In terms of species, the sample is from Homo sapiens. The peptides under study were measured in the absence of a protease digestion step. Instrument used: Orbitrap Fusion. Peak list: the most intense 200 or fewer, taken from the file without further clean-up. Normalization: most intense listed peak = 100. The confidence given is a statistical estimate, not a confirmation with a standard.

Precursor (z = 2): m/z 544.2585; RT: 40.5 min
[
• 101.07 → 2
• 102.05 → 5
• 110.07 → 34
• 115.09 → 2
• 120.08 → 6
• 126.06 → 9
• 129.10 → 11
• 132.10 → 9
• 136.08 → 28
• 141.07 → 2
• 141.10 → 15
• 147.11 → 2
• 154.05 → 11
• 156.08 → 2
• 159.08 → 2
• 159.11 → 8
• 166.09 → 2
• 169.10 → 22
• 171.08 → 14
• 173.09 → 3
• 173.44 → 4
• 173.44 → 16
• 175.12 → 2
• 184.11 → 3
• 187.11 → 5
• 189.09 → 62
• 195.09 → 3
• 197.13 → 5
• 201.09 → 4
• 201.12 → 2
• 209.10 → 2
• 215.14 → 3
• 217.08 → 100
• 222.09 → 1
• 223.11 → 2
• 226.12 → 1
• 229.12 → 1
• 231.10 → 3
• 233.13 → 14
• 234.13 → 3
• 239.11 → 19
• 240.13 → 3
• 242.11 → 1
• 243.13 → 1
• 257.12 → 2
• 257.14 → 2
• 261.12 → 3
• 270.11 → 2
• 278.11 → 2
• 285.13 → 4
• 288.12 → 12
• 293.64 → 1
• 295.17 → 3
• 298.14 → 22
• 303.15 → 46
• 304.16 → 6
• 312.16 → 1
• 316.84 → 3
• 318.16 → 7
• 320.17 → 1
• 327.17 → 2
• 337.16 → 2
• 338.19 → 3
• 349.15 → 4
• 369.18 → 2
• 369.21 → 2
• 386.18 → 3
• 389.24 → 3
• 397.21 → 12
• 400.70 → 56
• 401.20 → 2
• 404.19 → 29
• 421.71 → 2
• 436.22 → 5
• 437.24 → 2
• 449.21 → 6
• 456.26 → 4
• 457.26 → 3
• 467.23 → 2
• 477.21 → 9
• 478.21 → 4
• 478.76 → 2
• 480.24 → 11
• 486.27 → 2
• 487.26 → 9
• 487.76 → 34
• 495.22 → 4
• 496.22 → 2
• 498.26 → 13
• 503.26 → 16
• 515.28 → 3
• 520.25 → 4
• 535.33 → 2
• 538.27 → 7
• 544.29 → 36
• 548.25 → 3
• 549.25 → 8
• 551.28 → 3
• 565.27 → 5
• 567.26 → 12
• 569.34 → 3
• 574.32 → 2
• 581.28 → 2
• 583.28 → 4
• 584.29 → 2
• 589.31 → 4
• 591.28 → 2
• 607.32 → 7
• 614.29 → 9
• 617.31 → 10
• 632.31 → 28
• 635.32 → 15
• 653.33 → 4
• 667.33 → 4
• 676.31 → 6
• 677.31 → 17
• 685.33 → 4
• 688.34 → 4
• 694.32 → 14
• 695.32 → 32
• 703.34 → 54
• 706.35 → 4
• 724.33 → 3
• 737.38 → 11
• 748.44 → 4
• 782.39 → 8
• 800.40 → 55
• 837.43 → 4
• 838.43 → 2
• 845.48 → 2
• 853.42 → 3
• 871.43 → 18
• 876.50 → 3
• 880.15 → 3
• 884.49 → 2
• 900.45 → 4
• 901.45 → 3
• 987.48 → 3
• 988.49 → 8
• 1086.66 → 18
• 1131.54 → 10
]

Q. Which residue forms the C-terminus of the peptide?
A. Phenylalanine, symbol F.

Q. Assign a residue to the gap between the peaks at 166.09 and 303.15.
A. It works out to 137.06, which fits histidine (H) (residue mass 137.06).

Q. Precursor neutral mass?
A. 1086.502 Da, from (m/z − 1.00728) × 2.

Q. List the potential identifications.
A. SEAPAEVTHF
Probability: 0.99

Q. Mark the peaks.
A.
102.05,E immonium
110.07,H immonium
120.08,F immonium
141.10,int. AP-CO
166.09,y1
169.10,int. AP
173.09,int. EA-CO
189.09,a2
201.09,int. EA
201.12,int. VT
217.08,b2
229.12,int. EV
239.11,int. TH
240.13,int. APA
270.11,b3-H2O
285.13,y2-H2O
288.12,b3
298.14,int. EAP
303.15,y2
320.17,int. VTH-H2O
338.19,int. VTH
369.18,int. EAPA
386.18,y3-H2O
397.21,int. PAEV
400.70,y7^2
401.20,int. AEVT
404.19,y3
436.22,y8^2
467.23,int. EVTH
498.26,int. PAEVT
503.26,y4
614.29,y5-H2O
632.31,y5
635.32,int. PAEVTH
685.33,y6-H2O
703.34,y6
782.39,y7-H2O
800.40,y7
853.42,y8-H2O
871.43,y8

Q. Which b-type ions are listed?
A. b2 and b3.